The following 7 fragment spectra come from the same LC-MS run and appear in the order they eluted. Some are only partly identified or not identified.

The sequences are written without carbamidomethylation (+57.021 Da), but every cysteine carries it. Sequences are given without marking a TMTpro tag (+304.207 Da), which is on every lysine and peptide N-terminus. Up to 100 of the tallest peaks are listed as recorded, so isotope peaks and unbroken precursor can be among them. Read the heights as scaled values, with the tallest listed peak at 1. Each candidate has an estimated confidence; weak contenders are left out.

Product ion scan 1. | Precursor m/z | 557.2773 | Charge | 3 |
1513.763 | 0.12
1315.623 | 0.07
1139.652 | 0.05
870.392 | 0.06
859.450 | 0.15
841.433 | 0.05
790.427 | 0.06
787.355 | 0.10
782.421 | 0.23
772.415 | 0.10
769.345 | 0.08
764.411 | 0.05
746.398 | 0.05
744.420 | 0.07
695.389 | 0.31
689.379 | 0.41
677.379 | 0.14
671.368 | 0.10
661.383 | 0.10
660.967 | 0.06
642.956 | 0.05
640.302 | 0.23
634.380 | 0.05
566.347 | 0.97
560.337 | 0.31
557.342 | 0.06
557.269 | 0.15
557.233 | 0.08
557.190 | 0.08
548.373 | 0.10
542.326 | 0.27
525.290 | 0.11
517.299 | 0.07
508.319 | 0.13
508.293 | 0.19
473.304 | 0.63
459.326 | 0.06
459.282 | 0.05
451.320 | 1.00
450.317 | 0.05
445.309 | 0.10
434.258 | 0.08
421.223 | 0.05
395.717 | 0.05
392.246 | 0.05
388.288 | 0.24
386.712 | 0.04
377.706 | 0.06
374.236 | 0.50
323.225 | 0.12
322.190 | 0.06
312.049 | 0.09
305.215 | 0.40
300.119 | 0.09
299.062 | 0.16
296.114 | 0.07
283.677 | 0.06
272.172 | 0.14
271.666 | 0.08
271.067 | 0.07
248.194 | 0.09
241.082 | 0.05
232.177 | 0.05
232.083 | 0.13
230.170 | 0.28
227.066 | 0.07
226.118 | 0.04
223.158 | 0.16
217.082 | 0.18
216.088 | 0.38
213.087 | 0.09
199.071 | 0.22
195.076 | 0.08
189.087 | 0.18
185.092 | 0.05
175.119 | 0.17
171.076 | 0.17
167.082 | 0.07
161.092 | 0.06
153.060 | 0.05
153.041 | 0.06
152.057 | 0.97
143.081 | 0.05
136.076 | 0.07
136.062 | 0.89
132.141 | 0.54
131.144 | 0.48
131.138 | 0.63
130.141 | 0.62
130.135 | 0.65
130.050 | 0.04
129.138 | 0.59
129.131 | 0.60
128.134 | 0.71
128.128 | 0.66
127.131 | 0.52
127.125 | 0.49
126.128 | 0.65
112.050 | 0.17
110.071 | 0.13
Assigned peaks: y1 at 451.320, y2 at 566.347, y2++ at 283.677, y3 at 695.389, y4 at 782.421, b4 at 787.355, y3-H2O at 677.379, y4-H2O at 764.411, b2-H3PO4 at 473.304, b3-H3PO4 at 560.337, b3-H2O at 640.302, b4-H3PO4 at 689.379, b4-H2O at 769.345, b5-H3PO4 at 790.427, b5-H2O at 870.392, cleaved tag at 305.215, tag reporter at 126.128, tag reporter at 127.125, tag reporter at 127.131, tag reporter at 128.128, tag reporter at 128.134, tag reporter at 129.131, tag reporter at 129.138, tag reporter at 130.135, tag reporter at 130.141, tag reporter at 131.138, tag reporter at 131.144, tag reporter at 132.141
First choice: S[+79.9663]VSETSEDK
ID confidence: 95%
Species: Mus musculus
Residues whose order the peaks leave open: S1-E4

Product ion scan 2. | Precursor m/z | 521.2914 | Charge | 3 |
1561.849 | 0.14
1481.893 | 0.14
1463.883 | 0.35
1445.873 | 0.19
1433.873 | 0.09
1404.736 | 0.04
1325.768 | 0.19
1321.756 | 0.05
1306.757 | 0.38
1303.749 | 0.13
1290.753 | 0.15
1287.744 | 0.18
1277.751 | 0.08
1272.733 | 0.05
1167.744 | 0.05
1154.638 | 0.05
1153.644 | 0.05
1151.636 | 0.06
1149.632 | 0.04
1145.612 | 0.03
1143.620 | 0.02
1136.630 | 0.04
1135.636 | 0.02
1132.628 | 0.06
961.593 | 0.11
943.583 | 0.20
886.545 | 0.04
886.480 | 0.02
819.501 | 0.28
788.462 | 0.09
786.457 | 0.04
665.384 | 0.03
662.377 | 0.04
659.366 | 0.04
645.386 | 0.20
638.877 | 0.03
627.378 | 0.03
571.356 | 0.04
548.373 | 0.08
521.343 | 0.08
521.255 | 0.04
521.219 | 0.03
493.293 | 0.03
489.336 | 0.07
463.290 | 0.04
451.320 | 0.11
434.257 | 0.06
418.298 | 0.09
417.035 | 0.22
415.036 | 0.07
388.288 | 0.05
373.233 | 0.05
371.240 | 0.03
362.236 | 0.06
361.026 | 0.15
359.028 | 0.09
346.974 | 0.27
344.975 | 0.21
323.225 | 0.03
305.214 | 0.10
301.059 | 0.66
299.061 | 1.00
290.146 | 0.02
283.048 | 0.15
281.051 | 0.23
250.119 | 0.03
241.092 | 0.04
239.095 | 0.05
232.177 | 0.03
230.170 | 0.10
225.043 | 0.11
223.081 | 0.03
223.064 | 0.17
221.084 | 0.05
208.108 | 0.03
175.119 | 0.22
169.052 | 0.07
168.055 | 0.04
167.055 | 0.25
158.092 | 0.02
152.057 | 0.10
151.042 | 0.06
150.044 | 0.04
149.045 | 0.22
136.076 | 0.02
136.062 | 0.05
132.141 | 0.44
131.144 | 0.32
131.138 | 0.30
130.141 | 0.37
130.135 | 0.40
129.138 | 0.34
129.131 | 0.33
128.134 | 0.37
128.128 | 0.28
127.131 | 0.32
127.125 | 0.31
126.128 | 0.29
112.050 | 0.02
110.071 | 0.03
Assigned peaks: y1 at 175.119, y2 at 290.146, y4 at 819.501, b1 at 418.298, b2 at 489.336, y1-NH3 at 158.092, b4-H3PO4 at 645.386, a3 at 548.373, precursor at 1561.849, cleaved tag at 305.214, tag reporter at 126.128, tag reporter at 127.125, tag reporter at 127.131, tag reporter at 128.128, tag reporter at 128.134, tag reporter at 129.131, tag reporter at 129.138, tag reporter at 130.135, tag reporter at 130.141, tag reporter at 131.138, tag reporter at 131.144, tag reporter at 132.141
First choice: LASS[+79.9663]PKDR
ID confidence: 90%
Species: Mus musculus
Residues whose order the peaks leave open: S3-S4, P5-K6

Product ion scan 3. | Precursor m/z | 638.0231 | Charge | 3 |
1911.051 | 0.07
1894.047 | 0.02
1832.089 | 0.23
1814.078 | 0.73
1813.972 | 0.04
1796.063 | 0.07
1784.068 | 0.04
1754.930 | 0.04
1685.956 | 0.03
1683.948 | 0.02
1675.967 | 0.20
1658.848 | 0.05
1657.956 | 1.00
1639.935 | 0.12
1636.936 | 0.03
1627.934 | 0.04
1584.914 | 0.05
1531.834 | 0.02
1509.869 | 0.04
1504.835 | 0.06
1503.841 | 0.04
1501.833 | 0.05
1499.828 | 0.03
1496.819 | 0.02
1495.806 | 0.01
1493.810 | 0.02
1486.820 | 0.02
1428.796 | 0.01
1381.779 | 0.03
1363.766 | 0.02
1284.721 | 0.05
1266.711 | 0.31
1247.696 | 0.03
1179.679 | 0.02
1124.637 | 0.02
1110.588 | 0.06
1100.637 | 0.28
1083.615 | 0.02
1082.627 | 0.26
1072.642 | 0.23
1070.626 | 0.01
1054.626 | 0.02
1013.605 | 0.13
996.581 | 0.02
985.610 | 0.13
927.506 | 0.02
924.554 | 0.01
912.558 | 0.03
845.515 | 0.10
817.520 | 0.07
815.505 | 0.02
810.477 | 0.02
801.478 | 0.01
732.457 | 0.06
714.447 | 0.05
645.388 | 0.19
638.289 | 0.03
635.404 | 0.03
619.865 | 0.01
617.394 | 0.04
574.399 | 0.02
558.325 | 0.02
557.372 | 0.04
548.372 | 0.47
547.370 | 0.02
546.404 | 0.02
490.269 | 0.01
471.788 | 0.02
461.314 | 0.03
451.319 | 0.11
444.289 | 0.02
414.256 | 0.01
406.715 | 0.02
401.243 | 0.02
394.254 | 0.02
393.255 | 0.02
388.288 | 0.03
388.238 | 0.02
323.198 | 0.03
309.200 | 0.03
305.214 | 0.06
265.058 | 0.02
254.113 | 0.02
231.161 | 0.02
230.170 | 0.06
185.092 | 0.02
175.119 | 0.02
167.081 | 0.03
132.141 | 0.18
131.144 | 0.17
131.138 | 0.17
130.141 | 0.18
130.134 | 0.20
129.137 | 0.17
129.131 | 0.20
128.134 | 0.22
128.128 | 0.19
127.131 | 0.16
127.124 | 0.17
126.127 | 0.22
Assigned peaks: y1 at 451.319, y2 at 548.372, y4++ at 406.715, b1 at 461.314, b1++ at 231.161, b2 at 574.399, b5 at 845.515, b6++ at 471.788, b7 at 1013.605, b8 at 1100.637, y3-H3PO4 at 617.394, y3-H3PO4++ at 309.200, y4-H3PO4 at 714.447, y5-H3PO4 at 801.478, y5-H3PO4++ at 401.243, b2-NH3 at 557.372, b5-H2O++ at 414.256, b6-H2O at 924.554, b7-NH3 at 996.581, b8-H2O at 1082.627, b8-NH3 at 1083.615, b9-H2O at 1179.679, b10-H3PO4 at 1266.711, b11-H3PO4 at 1363.766, a2 at 546.404, a5 at 817.520, a7 at 985.610, a8 at 1072.642, cleaved tag at 305.214, tag reporter at 126.127, tag reporter at 127.124, tag reporter at 127.131, tag reporter at 128.128, tag reporter at 128.134, tag reporter at 129.131, tag reporter at 129.137, tag reporter at 130.134, tag reporter at 130.141, tag reporter at 131.138, tag reporter at 131.144, tag reporter at 132.141
First choice: RLPSSPASPS[+79.9663]PK
ID confidence: 98%
Species: Mus musculus
Residues whose order the peaks leave open: P3-S5, P9-S10

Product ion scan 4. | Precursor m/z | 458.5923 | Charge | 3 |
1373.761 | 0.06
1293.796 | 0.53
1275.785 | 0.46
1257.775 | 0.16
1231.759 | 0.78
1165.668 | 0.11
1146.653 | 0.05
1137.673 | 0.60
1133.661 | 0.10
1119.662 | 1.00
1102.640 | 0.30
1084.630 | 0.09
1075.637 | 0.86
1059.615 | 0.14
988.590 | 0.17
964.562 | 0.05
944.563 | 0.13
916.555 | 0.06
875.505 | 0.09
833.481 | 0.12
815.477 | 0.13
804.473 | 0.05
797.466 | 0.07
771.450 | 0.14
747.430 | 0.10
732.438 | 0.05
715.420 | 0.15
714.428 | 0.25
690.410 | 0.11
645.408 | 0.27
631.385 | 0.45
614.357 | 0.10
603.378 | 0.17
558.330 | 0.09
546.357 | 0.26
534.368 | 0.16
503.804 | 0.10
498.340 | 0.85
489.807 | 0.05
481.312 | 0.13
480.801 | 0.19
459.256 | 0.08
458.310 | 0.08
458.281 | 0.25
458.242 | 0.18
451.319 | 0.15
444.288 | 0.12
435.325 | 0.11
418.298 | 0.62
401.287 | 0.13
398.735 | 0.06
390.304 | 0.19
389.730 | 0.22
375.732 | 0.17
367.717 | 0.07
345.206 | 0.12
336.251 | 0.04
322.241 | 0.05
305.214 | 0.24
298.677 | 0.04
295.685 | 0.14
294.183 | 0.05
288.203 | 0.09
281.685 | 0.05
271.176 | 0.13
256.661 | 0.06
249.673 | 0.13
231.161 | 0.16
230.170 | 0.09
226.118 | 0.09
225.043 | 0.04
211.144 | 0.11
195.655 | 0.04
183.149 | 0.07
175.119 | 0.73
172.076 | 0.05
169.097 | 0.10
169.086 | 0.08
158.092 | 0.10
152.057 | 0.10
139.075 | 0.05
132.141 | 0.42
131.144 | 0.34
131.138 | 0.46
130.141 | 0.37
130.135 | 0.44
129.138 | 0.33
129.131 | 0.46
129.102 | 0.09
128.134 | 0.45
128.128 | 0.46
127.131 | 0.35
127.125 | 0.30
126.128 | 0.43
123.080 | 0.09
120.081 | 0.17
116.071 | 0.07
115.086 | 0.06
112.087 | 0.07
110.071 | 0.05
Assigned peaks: y1 at 175.119, y2 at 288.203, y3 at 401.287, y4 at 498.340, y4++ at 249.673, y5 at 645.408, b1++ at 231.161, b2++ at 281.685, y1-NH3 at 158.092, y2-NH3 at 271.176, y4-NH3 at 481.312, y6-H3PO4 at 714.428, y7-H3PO4 at 815.477, b3-H3PO4 at 631.385, b4-H3PO4++ at 389.730, b5-H3PO4 at 875.505, b6-H3PO4 at 988.590, a2 at 534.368, precursor at 1373.761, immonium R-NH3 at 112.087, immonium F at 120.081, cleaved tag at 305.214, tag reporter at 126.128, tag reporter at 127.125, tag reporter at 127.131, tag reporter at 128.128, tag reporter at 128.134, tag reporter at 129.131, tag reporter at 129.138, tag reporter at 130.135, tag reporter at 130.141, tag reporter at 131.138, tag reporter at 131.144, tag reporter at 132.141
First choice: RTS[+79.9663]FPLIR
ID confidence: 85%
Other candidates: RT[+79.9663]SFPLIR (prob. 15%)
Species: Mus musculus
Residues whose order the peaks leave open: none

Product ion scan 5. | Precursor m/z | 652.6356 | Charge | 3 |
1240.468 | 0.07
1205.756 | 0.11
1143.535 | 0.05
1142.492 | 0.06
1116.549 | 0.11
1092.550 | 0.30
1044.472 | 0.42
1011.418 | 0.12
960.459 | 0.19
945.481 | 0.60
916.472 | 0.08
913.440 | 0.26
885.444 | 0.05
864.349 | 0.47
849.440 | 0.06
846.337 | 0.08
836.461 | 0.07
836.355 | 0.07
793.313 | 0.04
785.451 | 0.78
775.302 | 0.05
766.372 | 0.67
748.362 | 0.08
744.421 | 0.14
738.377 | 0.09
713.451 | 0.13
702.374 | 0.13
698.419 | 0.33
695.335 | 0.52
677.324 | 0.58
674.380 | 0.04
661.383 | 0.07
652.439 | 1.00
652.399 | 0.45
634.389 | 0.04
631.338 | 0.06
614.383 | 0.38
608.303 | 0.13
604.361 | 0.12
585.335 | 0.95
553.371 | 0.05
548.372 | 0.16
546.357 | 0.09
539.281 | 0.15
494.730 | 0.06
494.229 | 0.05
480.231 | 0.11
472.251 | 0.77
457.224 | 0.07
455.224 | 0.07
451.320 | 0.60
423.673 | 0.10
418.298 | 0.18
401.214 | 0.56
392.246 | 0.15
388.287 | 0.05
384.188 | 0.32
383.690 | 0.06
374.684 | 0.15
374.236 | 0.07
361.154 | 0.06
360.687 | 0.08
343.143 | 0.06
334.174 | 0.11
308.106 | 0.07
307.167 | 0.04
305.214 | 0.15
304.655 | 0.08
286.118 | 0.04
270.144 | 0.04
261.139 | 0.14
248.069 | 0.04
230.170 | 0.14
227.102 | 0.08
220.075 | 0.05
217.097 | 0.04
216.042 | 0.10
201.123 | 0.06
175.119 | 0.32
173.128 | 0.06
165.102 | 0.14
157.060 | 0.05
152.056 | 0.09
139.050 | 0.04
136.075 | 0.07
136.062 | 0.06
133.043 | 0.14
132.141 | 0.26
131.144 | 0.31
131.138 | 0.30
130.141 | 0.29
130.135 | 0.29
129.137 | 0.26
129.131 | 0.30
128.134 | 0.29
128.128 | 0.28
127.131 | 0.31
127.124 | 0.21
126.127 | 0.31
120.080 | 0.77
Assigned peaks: y1 at 175.119, y3 at 401.214, y4 at 472.251, y5 at 585.335, y6 at 698.419, y7 at 785.451, y8 at 945.481, y9 at 1092.550, b1 at 392.246, b2 at 539.281, b4 at 793.313, b5 at 864.349, b6 at 1011.418, y3-NH3 at 384.188, y4-NH3 at 455.224, b3-H3PO4 at 608.303, b4-H3PO4 at 695.335, b4-H2O at 775.302, b5-H3PO4 at 766.372, b5-H2O at 846.337, b6-H3PO4 at 913.440, b8-H2O at 1240.468, a5 at 836.355, int(SL-CO) at 173.128, int(SL) at 201.123, int(CS-CO) at 220.075, int(PE) at 227.102, int(CS) at 248.069, int(FC) at 308.106, int(CSL-H2O) at 343.143, int(CSL) at 361.154, immonium F at 120.080, immonium C(cam) at 133.043, cleaved tag at 305.214, tag reporter at 126.127, tag reporter at 127.124, tag reporter at 127.131, tag reporter at 128.128, tag reporter at 128.134, tag reporter at 129.131, tag reporter at 129.137, tag reporter at 130.135, tag reporter at 130.141, tag reporter at 131.138, tag reporter at 131.144, tag reporter at 132.141
First choice: SM[+15.9949]S[+79.9663]SAFCSLLAPER
ID confidence: 98%
Species: Mus musculus
Residues whose order the peaks leave open: S3-S4, P12-E13

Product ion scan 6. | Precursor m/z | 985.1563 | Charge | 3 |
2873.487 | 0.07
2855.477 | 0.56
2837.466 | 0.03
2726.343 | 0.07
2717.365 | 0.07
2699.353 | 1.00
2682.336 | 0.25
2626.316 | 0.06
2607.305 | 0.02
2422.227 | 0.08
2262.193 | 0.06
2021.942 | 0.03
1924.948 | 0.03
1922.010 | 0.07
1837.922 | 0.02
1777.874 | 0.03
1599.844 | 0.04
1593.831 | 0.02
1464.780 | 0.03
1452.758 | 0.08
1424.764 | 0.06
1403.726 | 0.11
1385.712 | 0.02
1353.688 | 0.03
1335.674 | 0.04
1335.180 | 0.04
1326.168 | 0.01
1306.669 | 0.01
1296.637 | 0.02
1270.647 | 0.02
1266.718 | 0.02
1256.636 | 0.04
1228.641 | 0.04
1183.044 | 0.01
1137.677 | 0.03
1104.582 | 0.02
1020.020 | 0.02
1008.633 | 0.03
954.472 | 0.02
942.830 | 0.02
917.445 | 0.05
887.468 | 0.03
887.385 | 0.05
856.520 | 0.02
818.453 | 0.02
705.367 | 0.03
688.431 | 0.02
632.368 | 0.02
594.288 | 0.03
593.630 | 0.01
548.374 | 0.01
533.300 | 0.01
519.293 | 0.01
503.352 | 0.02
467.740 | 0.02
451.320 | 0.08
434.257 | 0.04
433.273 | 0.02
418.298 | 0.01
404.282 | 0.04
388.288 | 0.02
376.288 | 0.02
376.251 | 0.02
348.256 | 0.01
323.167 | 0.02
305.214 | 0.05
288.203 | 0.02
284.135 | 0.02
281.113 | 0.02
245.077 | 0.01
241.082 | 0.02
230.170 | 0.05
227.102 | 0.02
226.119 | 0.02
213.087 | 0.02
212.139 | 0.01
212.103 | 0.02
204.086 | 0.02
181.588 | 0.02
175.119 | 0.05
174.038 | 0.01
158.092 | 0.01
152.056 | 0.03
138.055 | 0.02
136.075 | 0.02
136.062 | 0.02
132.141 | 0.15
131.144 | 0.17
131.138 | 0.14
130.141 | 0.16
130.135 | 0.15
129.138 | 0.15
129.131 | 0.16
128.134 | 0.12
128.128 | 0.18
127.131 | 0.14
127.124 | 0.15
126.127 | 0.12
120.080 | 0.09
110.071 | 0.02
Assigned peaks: y1 at 175.119, b1 at 434.257, b2 at 594.288, b5++ at 467.740, b8 at 1256.636, b9 at 1353.688, b10 at 1452.758, b14 at 1837.922, b15 at 1924.948, b18++ at 1104.582, y1-NH3 at 158.092, y7-H3PO4 at 705.367, y8-H3PO4 at 818.453, y13-H3PO4 at 1306.669, y14-H3PO4 at 1403.726, y16-H3PO4 at 1599.844, y19-H3PO4 at 1922.010, y22-H3PO4 at 2262.193, y23-H3PO4 at 2422.227, b5-NH3 at 917.445, b15-NH3++ at 954.472, a8 at 1228.641, a10 at 1424.764, int(PPQPV) at 519.293, immonium F at 120.080, cleaved tag at 305.214, tag reporter at 126.127, tag reporter at 127.124, tag reporter at 127.131, tag reporter at 128.128, tag reporter at 128.134, tag reporter at 129.131, tag reporter at 129.138, tag reporter at 130.135, tag reporter at 130.141, tag reporter at 131.138, tag reporter at 131.144, tag reporter at 132.141
First choice: ECPSRPPQPVPNSSSLLGS[+79.9663]LFGSR
ID confidence: 65%
Other candidates: ECPSRPPQPVPNSSSLLGSLFGS[+79.9663]R (prob. 35%)
Species: Mus musculus

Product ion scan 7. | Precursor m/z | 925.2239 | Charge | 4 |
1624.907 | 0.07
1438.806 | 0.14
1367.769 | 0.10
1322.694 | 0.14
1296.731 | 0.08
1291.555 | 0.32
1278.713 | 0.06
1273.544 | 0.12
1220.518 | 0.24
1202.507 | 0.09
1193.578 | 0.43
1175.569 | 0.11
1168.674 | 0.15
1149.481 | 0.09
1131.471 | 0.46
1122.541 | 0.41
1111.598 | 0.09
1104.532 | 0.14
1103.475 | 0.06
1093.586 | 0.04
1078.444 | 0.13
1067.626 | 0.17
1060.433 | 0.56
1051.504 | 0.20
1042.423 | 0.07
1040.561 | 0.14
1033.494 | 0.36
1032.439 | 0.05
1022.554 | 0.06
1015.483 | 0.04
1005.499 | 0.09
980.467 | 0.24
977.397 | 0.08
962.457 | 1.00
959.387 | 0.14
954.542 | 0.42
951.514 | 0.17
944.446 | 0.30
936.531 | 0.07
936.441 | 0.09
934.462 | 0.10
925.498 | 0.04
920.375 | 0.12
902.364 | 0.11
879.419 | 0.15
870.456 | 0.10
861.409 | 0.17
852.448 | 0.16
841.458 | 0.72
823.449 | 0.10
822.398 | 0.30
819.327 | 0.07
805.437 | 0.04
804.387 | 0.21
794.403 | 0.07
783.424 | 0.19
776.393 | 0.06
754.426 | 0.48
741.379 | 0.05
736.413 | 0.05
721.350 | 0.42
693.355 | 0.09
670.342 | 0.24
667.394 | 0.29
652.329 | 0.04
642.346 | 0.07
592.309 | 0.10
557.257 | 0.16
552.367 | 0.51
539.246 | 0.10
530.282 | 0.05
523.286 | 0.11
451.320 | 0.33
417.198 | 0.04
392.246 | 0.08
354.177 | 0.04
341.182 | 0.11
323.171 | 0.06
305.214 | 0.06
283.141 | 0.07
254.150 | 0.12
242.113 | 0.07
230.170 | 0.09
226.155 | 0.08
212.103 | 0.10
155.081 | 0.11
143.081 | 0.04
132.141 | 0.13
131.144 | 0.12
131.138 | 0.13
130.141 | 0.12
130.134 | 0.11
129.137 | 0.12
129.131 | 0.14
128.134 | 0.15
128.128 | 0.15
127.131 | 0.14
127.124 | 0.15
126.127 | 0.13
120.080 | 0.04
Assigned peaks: y1 at 451.320, y2 at 552.367, y3 at 667.394, y4 at 754.426, y5 at 841.458, y6 at 954.542, y7 at 1067.626, y8 at 1168.674, y9 at 1296.731, y10 at 1367.769, y11 at 1438.806, y13 at 1624.907, b1 at 392.246, b2 at 523.286, b4 at 819.327, b5 at 920.375, b6 at 977.397, b7 at 1078.444, b8 at 1149.481, b9 at 1220.518, b10 at 1291.555, y4-H2O at 736.413, y5-H2O at 823.449, y6-H2O at 936.531, y9-H2O at 1278.713, b3-H3PO4 at 592.309, b4-H3PO4 at 721.350, b5-H3PO4 at 822.398, b5-H2O at 902.364, b6-H3PO4 at 879.419, b6-H2O at 959.387, b7-H3PO4 at 980.467, b7-H2O at 1060.433, b8-H3PO4 at 1051.504, b8-H2O at 1131.471, b9-H3PO4 at 1122.541, b9-H2O at 1202.507, b10-H3PO4 at 1193.578, b10-H2O at 1273.544, int(AA) at 143.081, int(PG) at 155.081, int(PGV) at 254.150, int(PGVS) at 341.182, int(SSEL) at 417.198, int(PGVSSE) at 557.257, cleaved tag at 305.214, tag reporter at 126.127, tag reporter at 127.124, tag reporter at 127.131, tag reporter at 128.128, tag reporter at 128.134, tag reporter at 129.131, tag reporter at 129.137, tag reporter at 130.134, tag reporter at 130.141, tag reporter at 131.138, tag reporter at 131.144, tag reporter at 132.141
First choice: SMS[+79.9663]ETGTAAAPGVSSELLSVAAQTLLSSDTK
ID confidence: 99%
Species: Mus musculus
Residues whose order the peaks leave open: S3-E4, P11-L18, S19-V20

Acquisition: Sample origin: Mus musculus. Sample details: material: chondrocytes; extract: phosphopeptide enriched (Fe-NTA); fraction: 06. Protein cleavage by trypsin. The data come from Orbitrap Fusion Lumos.